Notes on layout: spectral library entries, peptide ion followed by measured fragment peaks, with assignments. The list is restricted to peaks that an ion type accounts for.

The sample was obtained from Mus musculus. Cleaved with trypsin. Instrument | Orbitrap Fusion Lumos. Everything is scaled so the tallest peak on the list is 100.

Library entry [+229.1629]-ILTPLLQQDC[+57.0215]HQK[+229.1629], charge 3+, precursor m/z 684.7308
133.043 7 imm. C(cam)
183.150 9 internal-PL-CO
211.145 11 internal-PL
230.171 75 tag ion
242.151 7 internal-LQ
266.125 5 internal-HQ
270.103 3 internal-C[+57.0215]H-CO
298.098 9 internal-C[+57.0215]H
312.193 3 internal-LTP
315.260 25 a1
321.201 12 y3++
324.229 5 internal-PLL
343.255 37 b1
372.152 3 internal-QQD
376.277 53 y1
392.704 3 y4-NH3++
401.217 4 y4++
426.157 3 internal-C[+57.0215]HQ
428.344 4 a2
452.288 3 internal-PLLQ
456.339 44 b2
486.325 6 y2-H2O
487.309 16 y2-NH3
504.336 54 y2
514.250 4 y6-NH3++
529.392 6 a3
539.377 28 b3-H2O
541.184 3 internal-QDC[+57.0215]H
557.387 100 b3
578.278 4 y7-NH3++
636.430 5 b4-H2O
641.395 20 y3
739.530 16 a5
767.525 57 b5
801.426 15 y4
852.614 5 a6
880.608 18 b6
916.453 12 y5
1008.668 4 b7
1027.487 7 y6-NH3
1044.511 6 y6
1155.544 5 y7-NH3
1172.569 3 y7
Chance of being right: 0.99

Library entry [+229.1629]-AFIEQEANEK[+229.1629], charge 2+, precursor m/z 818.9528
120.081 4 imm. F
230.171 100 tag ion
233.165 4 internal-FI-CO
240.098 4 internal-EQ-H2O
258.109 3 internal-EQ
261.160 2 internal-FI
273.213 26 a1
301.208 53 b1
376.277 30 y1
420.282 20 a2
448.277 57 b2
487.309 4 y2-H2O
505.320 11 y2
533.366 12 a3
561.361 25 b3
602.336 3 y3-NH3
619.363 14 y3
662.409 7 a4
690.402 43 b4
801.433 3 b5-NH3
810.442 2 parent-NH3++
919.510 6 a6
929.492 2 b6-H2O
930.476 5 b6-NH3
947.504 24 b6
1018.542 8 b7
1058.533 3 y7-H2O
1059.524 2 y7-NH3
1076.544 9 y7
1132.585 5 b8
1189.628 4 y8
1261.628 3 b9
1336.697 3 y9
Chance of being right: 0.99